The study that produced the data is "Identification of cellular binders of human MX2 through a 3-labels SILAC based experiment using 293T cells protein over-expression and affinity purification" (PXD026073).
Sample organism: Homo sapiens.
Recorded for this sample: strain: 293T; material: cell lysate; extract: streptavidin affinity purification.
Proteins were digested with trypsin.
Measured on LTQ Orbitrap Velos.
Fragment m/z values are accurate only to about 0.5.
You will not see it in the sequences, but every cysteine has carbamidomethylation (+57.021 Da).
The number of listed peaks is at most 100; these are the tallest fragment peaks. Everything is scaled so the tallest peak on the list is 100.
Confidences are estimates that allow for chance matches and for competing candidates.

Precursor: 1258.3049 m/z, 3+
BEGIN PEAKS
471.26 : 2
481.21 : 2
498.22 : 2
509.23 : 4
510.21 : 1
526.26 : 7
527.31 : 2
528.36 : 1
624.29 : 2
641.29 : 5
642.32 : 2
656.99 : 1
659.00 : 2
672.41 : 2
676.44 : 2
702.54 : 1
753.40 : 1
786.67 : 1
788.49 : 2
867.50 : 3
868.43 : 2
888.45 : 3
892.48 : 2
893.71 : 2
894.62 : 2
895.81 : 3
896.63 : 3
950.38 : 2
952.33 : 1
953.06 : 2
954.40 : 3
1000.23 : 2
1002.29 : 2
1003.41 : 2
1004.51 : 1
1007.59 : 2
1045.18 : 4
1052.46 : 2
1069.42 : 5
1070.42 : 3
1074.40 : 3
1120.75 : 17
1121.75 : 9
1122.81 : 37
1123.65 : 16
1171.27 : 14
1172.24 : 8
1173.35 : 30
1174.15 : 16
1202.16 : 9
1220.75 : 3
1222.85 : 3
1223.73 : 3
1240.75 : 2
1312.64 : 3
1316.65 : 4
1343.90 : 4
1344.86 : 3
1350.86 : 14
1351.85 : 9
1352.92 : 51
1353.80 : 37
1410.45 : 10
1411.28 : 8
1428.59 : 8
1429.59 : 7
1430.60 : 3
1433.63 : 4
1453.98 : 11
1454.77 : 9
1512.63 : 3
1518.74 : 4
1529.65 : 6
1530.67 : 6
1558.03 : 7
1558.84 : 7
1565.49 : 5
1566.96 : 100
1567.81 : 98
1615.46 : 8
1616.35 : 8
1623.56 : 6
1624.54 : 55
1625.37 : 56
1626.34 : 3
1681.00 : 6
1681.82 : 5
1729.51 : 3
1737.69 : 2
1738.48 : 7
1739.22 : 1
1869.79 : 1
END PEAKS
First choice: GIQNIDPESDPYVTPGSVLGGTATSPIVDTDHQLLR[Label:13C(6)15N(4)]
Match probability: 99%
Mods: a heavy SILAC label on R36
Calculated mass: 3771.8831 Da
Mass error: +2.6 ppm
Matched intensity: 46%
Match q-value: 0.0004
Protein match: Trinucleotide repeat-containing gene 6B protein (TNRC6B, Q9UPQ9)
Location: 1488-1523
Precursor neutral mass: 3771.893 Da
Order not shown by the fragments: G1-N4, P7-E8, P11-Y12, G16-T22, A23-S25, P26-D29, T30-R36
Fragment matches: 509.23 b5-NH3, 510.21 b5-NH3 M+1, 526.26 b5, 527.31 b5 M+1, 624.29 b6-NH3, 641.29 b6, 642.32 b6 M+1, 659.00 y11++, 788.49 y14++, 892.48 y7, 954.40 b9, 1052.46 b10-NH3, 1069.42 b10, 1070.42 b10 M+1, 1074.40 y21++, 1122.81 y22++, 1173.35 y23++, 1222.85 y24++, 1312.64 b12-NH3, 1316.65 y11, 1352.92 y26++, 1410.45 y27++, 1428.59 b13, 1429.59 b13 M+1, 1453.98 y28++, 1512.63 b14-NH3, 1529.65 b14, 1530.67 b14 M+1, 1566.96 y30++, 1624.54 y31++, 1681.00 y32++